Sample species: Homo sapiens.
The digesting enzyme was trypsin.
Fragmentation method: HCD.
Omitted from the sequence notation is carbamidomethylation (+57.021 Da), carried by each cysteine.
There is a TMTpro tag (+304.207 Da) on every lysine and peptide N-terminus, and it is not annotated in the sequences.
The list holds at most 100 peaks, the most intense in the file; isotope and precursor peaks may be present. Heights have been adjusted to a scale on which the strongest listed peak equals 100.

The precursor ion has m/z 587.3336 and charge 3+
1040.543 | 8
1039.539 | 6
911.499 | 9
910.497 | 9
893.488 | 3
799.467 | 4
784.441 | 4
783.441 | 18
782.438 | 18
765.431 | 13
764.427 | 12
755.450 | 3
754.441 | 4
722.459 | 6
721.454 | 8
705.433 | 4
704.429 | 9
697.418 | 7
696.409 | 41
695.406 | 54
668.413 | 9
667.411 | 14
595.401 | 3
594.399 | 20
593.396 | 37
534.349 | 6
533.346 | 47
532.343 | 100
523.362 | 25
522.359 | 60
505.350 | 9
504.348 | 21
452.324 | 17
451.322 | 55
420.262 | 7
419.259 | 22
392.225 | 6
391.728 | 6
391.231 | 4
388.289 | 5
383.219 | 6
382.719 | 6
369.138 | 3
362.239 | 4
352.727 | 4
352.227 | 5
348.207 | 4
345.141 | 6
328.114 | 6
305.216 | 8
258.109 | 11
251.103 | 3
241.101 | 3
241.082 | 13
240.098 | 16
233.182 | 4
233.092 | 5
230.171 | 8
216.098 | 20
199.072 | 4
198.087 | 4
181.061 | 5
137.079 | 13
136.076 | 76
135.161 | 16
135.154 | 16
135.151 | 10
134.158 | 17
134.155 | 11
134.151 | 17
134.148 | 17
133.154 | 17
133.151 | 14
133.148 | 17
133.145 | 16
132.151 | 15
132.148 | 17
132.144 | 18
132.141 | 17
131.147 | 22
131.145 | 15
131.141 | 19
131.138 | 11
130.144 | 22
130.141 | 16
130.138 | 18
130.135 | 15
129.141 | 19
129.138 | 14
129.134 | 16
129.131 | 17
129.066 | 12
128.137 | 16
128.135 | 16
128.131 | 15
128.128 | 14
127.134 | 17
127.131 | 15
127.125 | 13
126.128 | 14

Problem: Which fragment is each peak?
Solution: y1 +K (451.322) | y2 +A (522.359) | y3 +A (593.396) | y4 +Q (721.454) | b1 +G (362.239) | b2 +G (419.259) | b3 +L (532.343) | b4 +Y (695.406) | b5 +S (782.438) | b6 +Q (910.497) | b7 +E (1039.539) | y4-17 (704.429) | b5-18 (764.427) | a3 (504.348) | a4 (667.411) | a5 (754.441) | SQ-18 internal (198.087) | SQ internal (216.098) | YS-18 internal (233.092) | QE-18 internal (240.098) | YS internal (251.103) | QE internal (258.109) | SQE internal (345.141) | immonium Y (136.076) | tag ion (305.216) | reporter ion (126.128) | reporter ion (127.125) | reporter ion (127.131) | reporter ion (127.134) | reporter ion (128.128) | reporter ion (128.131) | reporter ion (128.135) | reporter ion (128.137) | reporter ion (129.131) | reporter ion (129.134) | reporter ion (129.138) | reporter ion (129.141) | reporter ion (130.135) | reporter ion (130.138) | reporter ion (130.141) | reporter ion (130.144) | reporter ion (131.138) | reporter ion (131.141) | reporter ion (131.145) | reporter ion (131.147) | reporter ion (132.141) | reporter ion (132.144) | reporter ion (132.148) | reporter ion (132.151) | reporter ion (133.145) | reporter ion (133.148) | reporter ion (133.151) | reporter ion (133.154) | reporter ion (134.148) | reporter ion (134.151) | reporter ion (134.155) | reporter ion (134.158) | reporter ion (135.151) | reporter ion (135.154) | reporter ion (135.161) | immonium Y iso1 (137.079) | QE-18 internal iso1 (241.101) | b2 iso1 (420.262) | y1 iso1 (452.324) | a3 iso1 (505.350) | y2 iso1 (523.362) | b3 iso1 (533.346) | b3 iso2 (534.349) | y3 iso1 (594.399) | y3 iso2 (595.401) | a4 iso1 (668.413) | b4 iso1 (696.409) | b4 iso2 (697.418) | y4-17 iso1 (705.433) | y4 iso1 (722.459) | a5 iso1 (755.450) | b5 iso1 (783.441) | b5 iso2 (784.441) | b6 iso1 (911.499) | b7 iso1 (1040.543)

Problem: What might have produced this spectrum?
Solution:
1. GGLYSQEQAAK	near certain

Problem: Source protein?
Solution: Guanine nucleotide-binding protein-like 3-like protein (GNL3L, Q9NVN8), residues 376 to 386.